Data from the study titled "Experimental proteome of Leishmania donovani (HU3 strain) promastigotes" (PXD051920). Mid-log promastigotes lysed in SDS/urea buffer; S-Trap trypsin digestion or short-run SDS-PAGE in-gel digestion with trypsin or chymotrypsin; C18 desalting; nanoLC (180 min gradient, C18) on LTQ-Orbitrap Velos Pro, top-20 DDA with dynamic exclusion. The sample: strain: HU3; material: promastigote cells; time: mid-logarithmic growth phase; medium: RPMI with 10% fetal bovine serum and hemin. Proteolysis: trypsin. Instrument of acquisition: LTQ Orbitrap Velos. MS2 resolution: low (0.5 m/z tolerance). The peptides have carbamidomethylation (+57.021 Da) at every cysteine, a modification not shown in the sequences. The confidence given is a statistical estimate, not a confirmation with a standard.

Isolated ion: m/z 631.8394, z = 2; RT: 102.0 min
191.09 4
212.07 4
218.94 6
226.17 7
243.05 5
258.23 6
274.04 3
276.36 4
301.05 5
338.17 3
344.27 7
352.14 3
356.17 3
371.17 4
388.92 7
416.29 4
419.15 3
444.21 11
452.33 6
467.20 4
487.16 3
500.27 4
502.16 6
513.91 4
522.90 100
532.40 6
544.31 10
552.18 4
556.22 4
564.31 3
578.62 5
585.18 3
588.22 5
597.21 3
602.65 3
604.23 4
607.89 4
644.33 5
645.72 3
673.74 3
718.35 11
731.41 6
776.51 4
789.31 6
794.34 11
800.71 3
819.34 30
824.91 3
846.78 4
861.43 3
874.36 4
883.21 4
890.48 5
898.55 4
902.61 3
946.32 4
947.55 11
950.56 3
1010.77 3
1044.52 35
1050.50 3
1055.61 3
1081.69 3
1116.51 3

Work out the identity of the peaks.
y(4)	532.40
y(6)	718.35
y(7)	819.34
y(8)	890.48
y(9)	947.55
y(10)	1044.52
y(10)^2	522.90
b(2)	218.94
b(5)	444.21
b(7)	644.33
b(8)	731.41
b(9)	874.36
b(11)	1116.51
y(3)-H2O	371.17
a(2)	191.09
a(5)	416.29

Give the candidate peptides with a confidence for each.
FAPGATVSE(me)IEK (high)

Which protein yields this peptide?
Glutathione peroxidase (CGC20_4920, A0A504Y3G6), residues 158 to 169; number of other genes with the same peptide: 1.